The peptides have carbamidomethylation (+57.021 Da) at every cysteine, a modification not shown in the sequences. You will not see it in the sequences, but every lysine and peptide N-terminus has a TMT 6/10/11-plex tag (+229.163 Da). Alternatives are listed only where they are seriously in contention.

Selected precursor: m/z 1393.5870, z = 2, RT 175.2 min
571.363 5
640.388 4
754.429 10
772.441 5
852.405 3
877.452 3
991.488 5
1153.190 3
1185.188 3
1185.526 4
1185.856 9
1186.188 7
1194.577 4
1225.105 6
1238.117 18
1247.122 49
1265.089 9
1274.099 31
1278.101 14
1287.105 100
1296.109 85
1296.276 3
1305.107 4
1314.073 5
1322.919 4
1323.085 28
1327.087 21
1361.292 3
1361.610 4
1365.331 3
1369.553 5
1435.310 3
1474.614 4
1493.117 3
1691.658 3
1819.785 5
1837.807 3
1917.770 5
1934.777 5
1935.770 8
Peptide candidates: {"DILS(ph)NPFTTS(ph)S(ph)YNEENEK": "very low", "DILS(ph)NPFTT(ph)S(ph)SYNEENEK": "very low", "DILS(ph)NPFT(ph)TS(ph)SYNEENEK": "very low", "DILS(ph)NPFT(ph)TSS(ph)YNEENEK": "very low"}
The peaks do not settle the modification site.
Neutral mass: 2785.159 Da
Ions assigned, taking the likeliest candidate:
* 877.452 = y5
* 991.488 = y6 +N
* 1934.777 = y13
* 571.363 = b3 +DIL
* 852.405 = b5 +S(ph)N
* 640.388 = b4-H3PO4
* 754.429 = b5-H3PO4
* 1935.770 = y13 isotope

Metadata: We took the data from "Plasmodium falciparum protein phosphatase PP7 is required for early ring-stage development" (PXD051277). The sample under study is from Plasmodium falciparum 3D7. Conditions of this sample: strain: 3D7 DiCre PP7-HA:loxP; material: schizonts (saponin-lysed parasite pellet); medium: RPMI 1640 with Albumax II in human erythrocytes; extract: SMOAC phosphopeptide enrichment, basic reversed-phase fractionation; tmt channels: vehicle (DMSO) vs rapamycin-induced PP7 disruption, 5 each; fraction: fraction 4. Proteins were cut into peptides with trypsin. The spectra come from Orbitrap Eclipse, and fragmentation was by CID.